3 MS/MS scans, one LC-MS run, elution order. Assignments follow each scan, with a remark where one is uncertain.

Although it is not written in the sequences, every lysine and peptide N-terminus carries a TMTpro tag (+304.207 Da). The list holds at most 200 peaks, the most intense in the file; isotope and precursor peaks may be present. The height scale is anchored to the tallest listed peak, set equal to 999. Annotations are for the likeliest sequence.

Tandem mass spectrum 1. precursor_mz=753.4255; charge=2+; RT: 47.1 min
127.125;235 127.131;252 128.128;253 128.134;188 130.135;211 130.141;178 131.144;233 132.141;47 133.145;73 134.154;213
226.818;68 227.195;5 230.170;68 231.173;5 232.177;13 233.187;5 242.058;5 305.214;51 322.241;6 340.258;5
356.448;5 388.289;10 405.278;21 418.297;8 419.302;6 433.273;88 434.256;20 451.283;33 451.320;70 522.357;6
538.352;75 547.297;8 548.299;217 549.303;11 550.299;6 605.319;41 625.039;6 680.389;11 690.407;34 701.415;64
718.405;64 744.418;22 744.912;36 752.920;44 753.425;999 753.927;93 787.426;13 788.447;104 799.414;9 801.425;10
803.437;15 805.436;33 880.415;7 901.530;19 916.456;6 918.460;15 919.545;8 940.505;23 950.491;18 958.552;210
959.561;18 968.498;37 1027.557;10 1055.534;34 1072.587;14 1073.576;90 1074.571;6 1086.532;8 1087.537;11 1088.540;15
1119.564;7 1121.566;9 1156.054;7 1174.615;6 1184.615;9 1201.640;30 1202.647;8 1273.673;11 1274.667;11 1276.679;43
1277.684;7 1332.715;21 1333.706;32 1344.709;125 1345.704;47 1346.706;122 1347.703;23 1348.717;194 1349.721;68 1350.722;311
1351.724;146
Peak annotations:
451.320,y1
538.352,y2
701.415,y3
788.447,y4
901.530,y5
958.552,y6
1073.576,y7
433.273,b1
548.299,b2
605.319,b3
718.405,b4
805.436,b5
968.498,b6
1055.534,b7
787.426,b5-H2O
950.491,b6-H2O
405.278,a1
690.407,a4
940.505,a6
744.418,precursor-H2O++
744.912,precursor-NH3++
753.425,precursor++
305.214,cleaved tag
127.125,tag reporter
127.131,tag reporter
128.128,tag reporter
128.134,tag reporter
130.135,tag reporter
130.141,tag reporter
131.144,tag reporter
132.141,tag reporter
133.145,tag reporter
134.154,tag reporter
549.303,b2 isotope
753.927,precursor++ isotope
959.561,y6 isotope
1074.571,y7 isotope
Rank 1: QN[Deamidated]GISYSK
Chance of being right: 98%
Elemental formula: C54[13C]14H110N12[15N]4O21
Calculated monoisotopic mass: 1504.8383 Da
Observed mass: 1504.836 Da

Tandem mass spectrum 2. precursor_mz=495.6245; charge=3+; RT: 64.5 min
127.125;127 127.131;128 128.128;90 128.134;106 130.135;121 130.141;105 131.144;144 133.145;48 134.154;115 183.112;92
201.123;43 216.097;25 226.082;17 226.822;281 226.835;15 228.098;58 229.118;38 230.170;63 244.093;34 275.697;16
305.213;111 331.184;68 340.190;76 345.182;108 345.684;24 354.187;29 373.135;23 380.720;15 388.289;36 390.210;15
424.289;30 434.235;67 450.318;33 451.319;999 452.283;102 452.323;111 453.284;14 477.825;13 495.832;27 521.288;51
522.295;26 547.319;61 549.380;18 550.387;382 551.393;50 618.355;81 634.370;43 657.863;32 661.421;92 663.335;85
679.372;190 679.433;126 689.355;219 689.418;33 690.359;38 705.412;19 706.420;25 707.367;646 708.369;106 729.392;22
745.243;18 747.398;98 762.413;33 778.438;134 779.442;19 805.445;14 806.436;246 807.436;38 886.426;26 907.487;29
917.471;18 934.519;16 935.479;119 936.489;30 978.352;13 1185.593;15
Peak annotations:
451.319,y1
550.387,y2
275.697,y2++
679.433,y3
452.283,b1
707.367,b4
806.436,b5
935.479,b6
661.421,y3-H2O
689.355,b4-H2O
917.471,b6-H2O
424.289,a1
679.372,a4
778.438,a5
907.487,a6
183.112,internal TV-H2O
201.123,internal TV
229.118,internal VE
305.213,cleaved tag
127.125,tag reporter
127.131,tag reporter
128.128,tag reporter
128.134,tag reporter
130.135,tag reporter
130.141,tag reporter
131.144,tag reporter
133.145,tag reporter
134.154,tag reporter
452.323,y1 isotope
453.284,b1 isotope
551.393,y2 isotope
690.359,b4-H2O isotope
708.369,b4 isotope
779.442,a5 isotope
807.436,b5 isotope
936.489,b6 isotope
Rank 1: FD[Dehydrated]GTVEVK
Chance of being right: 45%
Could also be: FDGT[Dehydrated]VEVK (40%)
The fragments leave the site open.
Observed mass: 1483.852 Da

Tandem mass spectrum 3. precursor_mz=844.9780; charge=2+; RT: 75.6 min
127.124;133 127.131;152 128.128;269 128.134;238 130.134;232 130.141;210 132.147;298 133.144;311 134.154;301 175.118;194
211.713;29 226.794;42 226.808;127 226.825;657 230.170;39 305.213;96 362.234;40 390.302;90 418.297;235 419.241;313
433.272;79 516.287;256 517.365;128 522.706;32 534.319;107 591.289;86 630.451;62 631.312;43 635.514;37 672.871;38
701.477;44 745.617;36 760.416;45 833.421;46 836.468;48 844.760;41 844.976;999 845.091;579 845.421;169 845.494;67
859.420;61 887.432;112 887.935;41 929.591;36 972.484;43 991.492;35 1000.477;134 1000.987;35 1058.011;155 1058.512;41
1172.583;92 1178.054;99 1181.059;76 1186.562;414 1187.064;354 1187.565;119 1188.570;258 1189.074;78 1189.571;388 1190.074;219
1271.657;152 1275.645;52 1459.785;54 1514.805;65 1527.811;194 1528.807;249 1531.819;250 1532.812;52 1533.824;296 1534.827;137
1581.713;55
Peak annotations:
175.118,y1
516.287,y5
631.312,y6
859.420,y8
1172.583,y11
1271.657,y12
418.297,b1
517.365,b2
630.451,b3
701.477,b4
929.591,b6
390.302,a1
836.468,precursor-NH3++
844.976,precursor++
305.213,cleaved tag
127.124,tag reporter
127.131,tag reporter
128.128,tag reporter
128.134,tag reporter
130.134,tag reporter
130.141,tag reporter
132.147,tag reporter
133.144,tag reporter
134.154,tag reporter
Rank 1: IVLAEVQ[Deamidated]DNGIGR
Chance of being right: 99%
Elemental formula: C67[13C]7H126N18[15N]2O24
Calculated monoisotopic mass: 1687.9429 Da
Source protein: Alkyl hydroperoxide reductase C (ahpC, Q6MK92)
Protein positions: 132-144
Taxon: Bdellovibrio bacteriovorus
Observed mass: 1687.941 Da

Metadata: The proteins underwent trypsin digestion. The spectra were recorded on Orbitrap Fusion Lumos.